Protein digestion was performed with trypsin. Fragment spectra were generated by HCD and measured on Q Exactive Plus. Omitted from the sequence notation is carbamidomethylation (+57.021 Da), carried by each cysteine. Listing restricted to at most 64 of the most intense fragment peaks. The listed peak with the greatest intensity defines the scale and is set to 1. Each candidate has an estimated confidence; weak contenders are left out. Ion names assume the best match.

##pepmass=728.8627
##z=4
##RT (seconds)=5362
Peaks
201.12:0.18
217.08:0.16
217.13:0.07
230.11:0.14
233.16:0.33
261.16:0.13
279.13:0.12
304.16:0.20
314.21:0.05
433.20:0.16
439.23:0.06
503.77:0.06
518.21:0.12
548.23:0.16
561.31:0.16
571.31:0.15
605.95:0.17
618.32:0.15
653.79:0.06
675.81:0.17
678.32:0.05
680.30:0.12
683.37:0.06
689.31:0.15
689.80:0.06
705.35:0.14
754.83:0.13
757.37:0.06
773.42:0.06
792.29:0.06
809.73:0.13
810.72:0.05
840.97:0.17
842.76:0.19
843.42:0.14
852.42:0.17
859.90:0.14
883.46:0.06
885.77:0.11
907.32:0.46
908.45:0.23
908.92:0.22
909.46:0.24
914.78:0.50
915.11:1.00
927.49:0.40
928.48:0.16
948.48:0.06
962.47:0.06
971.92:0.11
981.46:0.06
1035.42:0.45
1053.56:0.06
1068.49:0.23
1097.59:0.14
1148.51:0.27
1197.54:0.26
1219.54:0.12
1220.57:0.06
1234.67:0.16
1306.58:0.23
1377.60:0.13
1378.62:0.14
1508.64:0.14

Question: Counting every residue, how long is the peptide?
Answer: It contains 27 residues.

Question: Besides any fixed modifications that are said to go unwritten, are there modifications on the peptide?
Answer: None to report.

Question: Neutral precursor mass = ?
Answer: 2911.422 Da, calculated as (m/z − 1.00728) × 4.

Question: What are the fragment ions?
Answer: 304.16 is y2 +ER, 433.20 is y3 +E, 548.23 is y4 +D, 792.29 is y6 +ED, 907.32 is y7 +D, 1035.42 is y8 +K, 518.21 is y8(2+), 1148.51 is y9 +I, 1219.54 is y10 +A, 1306.58 is y11 +S, 653.79 is y11(2+), 1377.60 is y12 +A, 689.31 is y12(2+), 1508.64 is y13 +M, 754.83 is y13(2+), 859.90 is y15(2+) +PI, 605.95 is y16(3+) +P, 809.73 is y22(3+), 842.76 is y23(3+) +V, 885.77 is y24(3+) +E, 914.78 is y25(3+) +S, 1097.59 is b11, 680.30 is y12-H2O(2+), 217.08 is internal-SE, 230.11 is internal-ASA, 439.23 is internal-PPIM, 915.11 is y25(3+) iso1, 1378.62 is y12 iso1

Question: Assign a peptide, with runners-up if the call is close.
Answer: AVSEVVRPASTPPIMASAIKDEDDEER (confidence 99%)
Likely also present: FLESEFSSENLR, charge 2, m/z 729.35; its peaks: 261.16 is b2, 618.32 is y5, 705.35 is y6, 852.42 is y7, 981.46 is y8, 1068.49 is y9, 1197.54 is y10